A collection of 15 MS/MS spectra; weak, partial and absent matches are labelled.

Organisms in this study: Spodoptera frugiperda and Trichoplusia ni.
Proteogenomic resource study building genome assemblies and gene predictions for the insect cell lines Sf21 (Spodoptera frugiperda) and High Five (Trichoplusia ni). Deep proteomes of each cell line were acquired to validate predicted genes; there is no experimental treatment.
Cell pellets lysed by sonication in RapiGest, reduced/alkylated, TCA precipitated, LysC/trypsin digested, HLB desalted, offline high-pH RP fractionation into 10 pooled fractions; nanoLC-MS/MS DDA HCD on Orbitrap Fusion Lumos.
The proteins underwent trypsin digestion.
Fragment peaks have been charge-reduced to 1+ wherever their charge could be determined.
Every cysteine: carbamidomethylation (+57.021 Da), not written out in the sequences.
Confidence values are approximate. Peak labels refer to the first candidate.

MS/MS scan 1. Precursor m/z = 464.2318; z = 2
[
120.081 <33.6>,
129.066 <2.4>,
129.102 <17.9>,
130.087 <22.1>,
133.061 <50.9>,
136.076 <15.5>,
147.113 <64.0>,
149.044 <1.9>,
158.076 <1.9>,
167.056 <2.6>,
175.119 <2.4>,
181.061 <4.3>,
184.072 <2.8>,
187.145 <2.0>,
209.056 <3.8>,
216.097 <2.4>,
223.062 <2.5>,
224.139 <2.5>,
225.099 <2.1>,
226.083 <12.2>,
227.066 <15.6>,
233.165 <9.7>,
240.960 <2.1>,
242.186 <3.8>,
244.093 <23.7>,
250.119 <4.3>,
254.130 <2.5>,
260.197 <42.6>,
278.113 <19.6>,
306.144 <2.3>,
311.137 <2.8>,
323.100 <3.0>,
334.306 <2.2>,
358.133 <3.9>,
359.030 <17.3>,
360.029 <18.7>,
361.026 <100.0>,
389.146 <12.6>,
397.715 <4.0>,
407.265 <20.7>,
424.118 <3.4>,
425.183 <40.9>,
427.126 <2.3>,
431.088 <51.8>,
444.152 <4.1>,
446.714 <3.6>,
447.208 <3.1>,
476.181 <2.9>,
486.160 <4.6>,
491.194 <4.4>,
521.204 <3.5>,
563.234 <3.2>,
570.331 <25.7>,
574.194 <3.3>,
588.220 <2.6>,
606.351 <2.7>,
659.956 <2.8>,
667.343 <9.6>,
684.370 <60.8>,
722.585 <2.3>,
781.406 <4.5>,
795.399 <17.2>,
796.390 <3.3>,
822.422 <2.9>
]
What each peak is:
147.113 y1 +K
260.197 y2 +I
407.265 y3 +F
570.331 y4 +Y
684.370 y5 +N
244.093 b2 +DQ
358.133 b3 +N
521.204 b4 +Y
129.102 y1-H2O
130.087 y1-NH3
242.186 y2-H2O
667.343 y5-NH3
795.399 y6-NH3
226.083 b2-H2O
227.066 b2-NH3
216.097 a2
250.119 int NY-CO
278.113 int NY
311.137 int YF
425.183 int NYF
120.081 immonium F
136.076 immonium Y
Sequence: DQNYFIK
Confidence: probable, 90%
Backbone bonds with an ion: 5 of 6
Measured neutral mass: 926.449 Da

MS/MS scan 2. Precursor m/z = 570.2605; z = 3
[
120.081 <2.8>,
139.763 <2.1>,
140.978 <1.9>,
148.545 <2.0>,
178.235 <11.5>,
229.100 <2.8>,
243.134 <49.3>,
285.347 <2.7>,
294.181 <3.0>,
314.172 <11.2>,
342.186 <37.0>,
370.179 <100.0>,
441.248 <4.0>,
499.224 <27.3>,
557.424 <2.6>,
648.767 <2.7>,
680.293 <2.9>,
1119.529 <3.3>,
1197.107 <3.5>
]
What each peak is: none made
Sequence: unassigned
Measured neutral mass: 1707.760 Da

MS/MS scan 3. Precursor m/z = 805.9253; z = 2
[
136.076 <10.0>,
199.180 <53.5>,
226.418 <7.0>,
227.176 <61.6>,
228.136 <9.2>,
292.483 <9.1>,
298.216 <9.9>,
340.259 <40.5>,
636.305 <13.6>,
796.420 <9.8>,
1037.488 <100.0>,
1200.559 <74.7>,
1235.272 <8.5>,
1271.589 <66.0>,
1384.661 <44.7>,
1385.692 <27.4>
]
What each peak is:
1271.589 y10
636.305 y10^2
1384.661 y11 +I
227.176 b2 +LL
340.259 b3 +I
199.180 a2
136.076 immonium Y
Sequence: LLIDERSIEFNVY
Confidence: possible, 40%
Measured neutral mass: 1609.836 Da

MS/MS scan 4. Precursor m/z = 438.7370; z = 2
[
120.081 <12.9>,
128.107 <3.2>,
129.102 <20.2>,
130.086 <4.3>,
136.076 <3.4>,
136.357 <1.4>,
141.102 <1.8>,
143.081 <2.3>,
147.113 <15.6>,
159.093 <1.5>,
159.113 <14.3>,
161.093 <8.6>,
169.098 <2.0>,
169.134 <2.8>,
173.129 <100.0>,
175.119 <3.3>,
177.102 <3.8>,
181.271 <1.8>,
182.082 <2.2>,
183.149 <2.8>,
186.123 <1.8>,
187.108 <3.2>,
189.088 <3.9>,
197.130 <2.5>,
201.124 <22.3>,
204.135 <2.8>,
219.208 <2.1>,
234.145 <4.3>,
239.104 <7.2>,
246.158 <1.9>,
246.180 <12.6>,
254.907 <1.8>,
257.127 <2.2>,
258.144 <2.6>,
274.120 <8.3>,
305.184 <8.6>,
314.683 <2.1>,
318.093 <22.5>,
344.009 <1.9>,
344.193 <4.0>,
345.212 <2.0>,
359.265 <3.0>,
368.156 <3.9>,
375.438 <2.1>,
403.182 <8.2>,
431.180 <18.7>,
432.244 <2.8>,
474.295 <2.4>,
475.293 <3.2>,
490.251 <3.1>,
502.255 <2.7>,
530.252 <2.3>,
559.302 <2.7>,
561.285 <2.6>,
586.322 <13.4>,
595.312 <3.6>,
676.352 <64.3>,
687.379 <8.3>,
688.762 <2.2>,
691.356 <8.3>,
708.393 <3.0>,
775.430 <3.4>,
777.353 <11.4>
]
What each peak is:
147.113 y1 +K
246.180 y2 +V
359.265 y3 +I
474.295 y4 +D
676.352 y6 +SD
775.430 y7 +V
201.124 b2 +TV
403.182 b4 +SD
129.102 y1-H2O
130.086 y1-NH3
173.129 a2
159.113 int VS-CO
169.098 int VS-H2O
187.108 int VS
318.093 int SDD
431.180 int SDDI
Sequence: TVSDDIVK
Confidence: probable, 90%
Backbone bonds with an ion: 6 of 7
Measured neutral mass: 875.459 Da

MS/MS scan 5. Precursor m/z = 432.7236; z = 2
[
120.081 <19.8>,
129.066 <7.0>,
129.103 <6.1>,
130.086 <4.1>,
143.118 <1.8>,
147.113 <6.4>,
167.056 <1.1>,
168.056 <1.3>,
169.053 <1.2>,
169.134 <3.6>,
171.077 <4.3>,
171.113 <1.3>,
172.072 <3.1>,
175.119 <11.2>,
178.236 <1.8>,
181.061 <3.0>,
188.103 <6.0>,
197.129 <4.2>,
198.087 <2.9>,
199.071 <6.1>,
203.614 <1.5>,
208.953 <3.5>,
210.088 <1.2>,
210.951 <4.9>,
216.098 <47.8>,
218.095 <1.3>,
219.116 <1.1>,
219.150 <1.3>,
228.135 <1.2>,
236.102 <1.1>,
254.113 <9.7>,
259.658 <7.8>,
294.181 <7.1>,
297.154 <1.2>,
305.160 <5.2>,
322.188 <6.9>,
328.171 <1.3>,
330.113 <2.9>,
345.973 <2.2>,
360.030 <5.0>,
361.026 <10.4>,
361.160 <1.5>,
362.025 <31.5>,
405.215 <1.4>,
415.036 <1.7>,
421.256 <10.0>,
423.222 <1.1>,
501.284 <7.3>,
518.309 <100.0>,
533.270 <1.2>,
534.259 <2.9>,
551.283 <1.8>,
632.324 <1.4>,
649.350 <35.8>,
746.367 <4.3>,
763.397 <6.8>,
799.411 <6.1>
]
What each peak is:
175.119 y1 +R
322.188 y2 +F
421.256 y3 +V
518.309 y4 +P
259.658 y4^2
649.350 y5 +M
763.397 y6 +N
216.098 b2 +TN
305.160 y2-NH3
501.284 y4-NH3
632.324 y5-NH3
746.367 y6-NH3
198.087 b2-H2O
199.071 b2-NH3
330.113 b3-NH3
188.103 a2
169.134 int PV-CO
197.129 int PV
328.171 int MPV
120.081 immonium F
Sequence: TNMPVFR
Confidence: confident, 98%
Backbone bonds with an ion: 6 of 6
Measured neutral mass: 863.433 Da

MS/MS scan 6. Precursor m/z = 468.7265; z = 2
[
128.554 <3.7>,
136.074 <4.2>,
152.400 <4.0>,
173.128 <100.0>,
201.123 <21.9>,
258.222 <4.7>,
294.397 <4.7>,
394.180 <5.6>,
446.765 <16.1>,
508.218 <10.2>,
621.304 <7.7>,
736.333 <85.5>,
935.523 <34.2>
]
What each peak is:
394.180 y3 +CSK
508.218 y4 +N
621.304 y5 +I
736.333 y6 +D
201.123 b2 +TV
173.128 a2
Sequence: TVDINCSK
Confidence: probable, 90%
Backbone bonds with an ion: 4 of 7
Measured neutral mass: 935.438 Da

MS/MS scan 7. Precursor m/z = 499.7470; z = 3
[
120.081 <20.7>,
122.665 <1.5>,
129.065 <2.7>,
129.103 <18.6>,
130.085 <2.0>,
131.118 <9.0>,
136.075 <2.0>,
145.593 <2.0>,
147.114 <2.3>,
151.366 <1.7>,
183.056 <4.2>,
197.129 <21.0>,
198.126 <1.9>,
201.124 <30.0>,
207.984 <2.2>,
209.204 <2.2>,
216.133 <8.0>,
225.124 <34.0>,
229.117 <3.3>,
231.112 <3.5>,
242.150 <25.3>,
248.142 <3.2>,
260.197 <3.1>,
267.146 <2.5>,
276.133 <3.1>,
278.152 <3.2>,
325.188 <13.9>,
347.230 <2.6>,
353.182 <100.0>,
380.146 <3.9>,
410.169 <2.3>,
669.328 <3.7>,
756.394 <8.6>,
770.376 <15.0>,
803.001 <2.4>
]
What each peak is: none made
Sequence: no peptide assigned
Measured neutral mass: 1496.219 Da

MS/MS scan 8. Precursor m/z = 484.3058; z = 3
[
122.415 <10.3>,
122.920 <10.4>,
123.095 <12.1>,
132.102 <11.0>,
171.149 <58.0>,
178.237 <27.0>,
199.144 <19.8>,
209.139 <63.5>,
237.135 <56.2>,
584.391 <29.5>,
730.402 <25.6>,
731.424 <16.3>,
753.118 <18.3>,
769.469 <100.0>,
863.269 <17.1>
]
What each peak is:
769.469 y6
Sequence: IAIVTLAAFYLKK
Confidence: unlikely, 35%
Measured neutral mass: 1449.896 Da

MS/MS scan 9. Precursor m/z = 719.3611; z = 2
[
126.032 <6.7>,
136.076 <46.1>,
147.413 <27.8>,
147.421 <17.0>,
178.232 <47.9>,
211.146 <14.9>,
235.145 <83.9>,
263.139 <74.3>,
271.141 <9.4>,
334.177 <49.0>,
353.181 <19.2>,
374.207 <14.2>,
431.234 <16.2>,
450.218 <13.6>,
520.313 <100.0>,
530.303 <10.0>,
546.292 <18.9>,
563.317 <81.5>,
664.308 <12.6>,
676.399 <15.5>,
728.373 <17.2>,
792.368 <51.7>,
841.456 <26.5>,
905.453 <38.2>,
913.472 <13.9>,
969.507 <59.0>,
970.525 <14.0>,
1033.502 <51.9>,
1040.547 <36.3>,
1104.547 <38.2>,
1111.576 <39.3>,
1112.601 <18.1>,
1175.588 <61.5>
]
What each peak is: none made
Sequence: unassigned
Measured neutral mass: 1436.708 Da

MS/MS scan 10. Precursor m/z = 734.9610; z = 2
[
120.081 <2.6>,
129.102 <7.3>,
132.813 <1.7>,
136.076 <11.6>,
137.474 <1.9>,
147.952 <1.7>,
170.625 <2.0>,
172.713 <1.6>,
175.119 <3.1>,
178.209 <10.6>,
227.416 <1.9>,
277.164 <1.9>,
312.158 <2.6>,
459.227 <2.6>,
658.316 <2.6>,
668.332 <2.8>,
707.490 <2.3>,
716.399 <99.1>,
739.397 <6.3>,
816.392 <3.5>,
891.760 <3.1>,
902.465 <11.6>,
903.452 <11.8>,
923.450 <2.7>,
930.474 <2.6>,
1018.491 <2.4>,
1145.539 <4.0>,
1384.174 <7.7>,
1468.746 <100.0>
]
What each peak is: none made
Sequence: not identified
Measured neutral mass: 1467.907 Da

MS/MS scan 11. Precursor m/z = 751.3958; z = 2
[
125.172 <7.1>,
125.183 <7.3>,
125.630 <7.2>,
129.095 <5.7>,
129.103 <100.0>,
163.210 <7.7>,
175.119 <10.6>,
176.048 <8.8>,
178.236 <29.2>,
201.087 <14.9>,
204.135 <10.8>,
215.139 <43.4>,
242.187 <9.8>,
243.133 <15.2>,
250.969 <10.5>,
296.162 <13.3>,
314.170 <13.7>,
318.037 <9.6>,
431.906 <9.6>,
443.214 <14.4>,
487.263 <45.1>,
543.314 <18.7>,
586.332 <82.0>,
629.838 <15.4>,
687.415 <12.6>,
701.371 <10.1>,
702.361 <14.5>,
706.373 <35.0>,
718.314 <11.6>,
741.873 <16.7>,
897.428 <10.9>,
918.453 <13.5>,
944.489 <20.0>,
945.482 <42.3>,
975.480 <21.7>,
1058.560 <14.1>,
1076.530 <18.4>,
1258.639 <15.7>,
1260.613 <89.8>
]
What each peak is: none made
Sequence: none found
Measured neutral mass: 1500.777 Da

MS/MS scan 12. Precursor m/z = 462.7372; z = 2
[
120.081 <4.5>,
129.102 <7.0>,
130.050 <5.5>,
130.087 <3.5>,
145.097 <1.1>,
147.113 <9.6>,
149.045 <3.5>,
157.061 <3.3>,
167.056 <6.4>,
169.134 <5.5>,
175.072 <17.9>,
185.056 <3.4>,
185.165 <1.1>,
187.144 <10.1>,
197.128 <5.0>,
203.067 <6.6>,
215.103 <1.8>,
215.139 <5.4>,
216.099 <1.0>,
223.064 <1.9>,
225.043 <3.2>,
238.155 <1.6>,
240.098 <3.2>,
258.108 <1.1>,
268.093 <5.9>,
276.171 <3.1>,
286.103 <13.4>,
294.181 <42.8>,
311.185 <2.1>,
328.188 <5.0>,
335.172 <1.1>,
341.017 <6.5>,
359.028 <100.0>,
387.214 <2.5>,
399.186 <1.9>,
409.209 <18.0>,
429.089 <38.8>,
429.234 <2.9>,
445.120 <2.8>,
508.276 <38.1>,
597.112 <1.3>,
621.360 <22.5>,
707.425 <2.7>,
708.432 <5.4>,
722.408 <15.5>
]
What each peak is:
147.113 y1 +K
294.181 y2 +F
409.209 y3 +D
508.276 y4 +V
621.360 y5 +I
311.185 y5^2
722.408 y6 +T
203.067 b2 +DS
129.102 y1-H2O
130.087 y1-NH3
276.171 y2-H2O
185.056 b2-H2O
286.103 b3-H2O
399.186 b4-H2O
175.072 a2
187.144 int TI-CO
197.128 int TI-H2O
215.103 int VD
215.139 int TI
328.188 int IVD
429.234 int TIVD
120.081 immonium F
Sequence: DSTIVDFK
Confidence: confident, 98%
Backbone bonds with an ion: 6 of 7
Measured neutral mass: 923.460 Da

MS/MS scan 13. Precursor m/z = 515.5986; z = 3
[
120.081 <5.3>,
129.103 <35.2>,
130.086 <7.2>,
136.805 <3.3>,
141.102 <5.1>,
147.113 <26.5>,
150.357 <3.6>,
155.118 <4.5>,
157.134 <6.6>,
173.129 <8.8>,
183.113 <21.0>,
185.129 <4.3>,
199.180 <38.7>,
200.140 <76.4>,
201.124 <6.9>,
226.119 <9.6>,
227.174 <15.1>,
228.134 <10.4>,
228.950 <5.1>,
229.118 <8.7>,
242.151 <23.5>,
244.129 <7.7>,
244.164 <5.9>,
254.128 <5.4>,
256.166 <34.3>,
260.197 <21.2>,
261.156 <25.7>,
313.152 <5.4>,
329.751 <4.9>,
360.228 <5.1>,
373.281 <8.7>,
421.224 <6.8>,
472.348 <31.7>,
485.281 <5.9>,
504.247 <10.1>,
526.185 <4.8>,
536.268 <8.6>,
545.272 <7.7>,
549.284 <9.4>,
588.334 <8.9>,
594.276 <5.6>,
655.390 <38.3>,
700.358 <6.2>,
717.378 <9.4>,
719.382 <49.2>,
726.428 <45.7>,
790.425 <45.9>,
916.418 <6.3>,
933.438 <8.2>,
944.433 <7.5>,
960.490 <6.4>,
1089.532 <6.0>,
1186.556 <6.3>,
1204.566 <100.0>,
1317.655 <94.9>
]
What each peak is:
147.113 y1 +K
261.156 y2 +N
360.228 y3 +V
588.334 y5 +DL
717.378 y6 +E
960.490 y8 +DK
1089.532 y9 +E
545.272 y9^2
1204.566 y10 +D
1317.655 y11 +L
228.134 b2 +NL
129.103 y1-H2O
130.086 y1-NH3
244.129 y2-NH3
700.358 y6-NH3
536.268 y9-H2O^2
1186.556 y10-H2O
594.276 y10-NH3^2
200.140 a2
199.180 int LL-CO
201.124 int LD-CO
227.174 int LL
229.118 int LD
Sequence: NLLDEDKEDLVNK
Confidence: probable, 90%
Other candidates: NLLDEDKDELVNK, unlikely, 5%
More than one sequence is compatible with the scan.
Backbone bonds with an ion: 9 of 12
Measured neutral mass: 1543.774 Da

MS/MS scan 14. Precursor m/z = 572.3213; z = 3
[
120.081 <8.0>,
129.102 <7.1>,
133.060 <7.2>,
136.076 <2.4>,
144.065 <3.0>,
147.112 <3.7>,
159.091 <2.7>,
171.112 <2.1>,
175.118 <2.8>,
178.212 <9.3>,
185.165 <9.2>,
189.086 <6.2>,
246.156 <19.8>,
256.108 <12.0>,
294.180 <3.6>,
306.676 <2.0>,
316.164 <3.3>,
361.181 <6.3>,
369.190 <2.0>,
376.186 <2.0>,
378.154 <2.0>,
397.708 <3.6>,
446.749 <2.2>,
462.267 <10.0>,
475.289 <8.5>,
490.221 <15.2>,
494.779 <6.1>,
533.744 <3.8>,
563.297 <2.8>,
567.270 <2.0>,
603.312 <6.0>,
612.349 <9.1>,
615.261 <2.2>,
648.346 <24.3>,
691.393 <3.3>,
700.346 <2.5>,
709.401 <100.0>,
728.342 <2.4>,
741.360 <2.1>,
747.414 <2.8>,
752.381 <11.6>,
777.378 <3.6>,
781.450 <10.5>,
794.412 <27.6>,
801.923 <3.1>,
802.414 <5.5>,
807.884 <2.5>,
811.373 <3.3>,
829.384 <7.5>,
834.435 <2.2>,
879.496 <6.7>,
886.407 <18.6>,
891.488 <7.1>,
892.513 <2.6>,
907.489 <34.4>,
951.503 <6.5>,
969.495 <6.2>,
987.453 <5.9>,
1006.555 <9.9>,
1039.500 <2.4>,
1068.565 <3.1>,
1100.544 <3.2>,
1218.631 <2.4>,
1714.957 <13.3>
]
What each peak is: none made
Sequence: none found
Measured neutral mass: 1713.942 Da

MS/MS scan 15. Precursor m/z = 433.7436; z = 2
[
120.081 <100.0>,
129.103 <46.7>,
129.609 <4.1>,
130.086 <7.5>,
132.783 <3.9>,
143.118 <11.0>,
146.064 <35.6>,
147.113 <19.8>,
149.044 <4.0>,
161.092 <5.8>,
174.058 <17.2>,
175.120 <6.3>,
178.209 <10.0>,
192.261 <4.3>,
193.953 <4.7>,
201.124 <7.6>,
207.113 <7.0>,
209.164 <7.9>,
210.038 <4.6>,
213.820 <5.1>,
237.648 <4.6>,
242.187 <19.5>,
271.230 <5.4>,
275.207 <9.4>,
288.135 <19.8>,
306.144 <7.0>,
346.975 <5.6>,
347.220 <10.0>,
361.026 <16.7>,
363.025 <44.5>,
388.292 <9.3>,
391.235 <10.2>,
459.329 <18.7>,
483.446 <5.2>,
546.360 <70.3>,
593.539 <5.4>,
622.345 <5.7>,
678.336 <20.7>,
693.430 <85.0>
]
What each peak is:
147.113 y1 +K
275.207 y2 +K
388.292 y3 +L
459.329 y4 +A
546.360 y5 +S
693.430 y6 +F
347.220 y6^2
174.058 b1 +(ac)-M
129.103 y1-H2O
130.086 y1-NH3
146.064 a1
242.187 int LK
288.135 int FSA-H2O
306.144 int FSA
120.081 immonium F
Sequence: (ac)-MFSALKK
Confidence: probable, 95%
Backbone bonds with an ion: 6 of 6
Measured neutral mass: 865.473 Da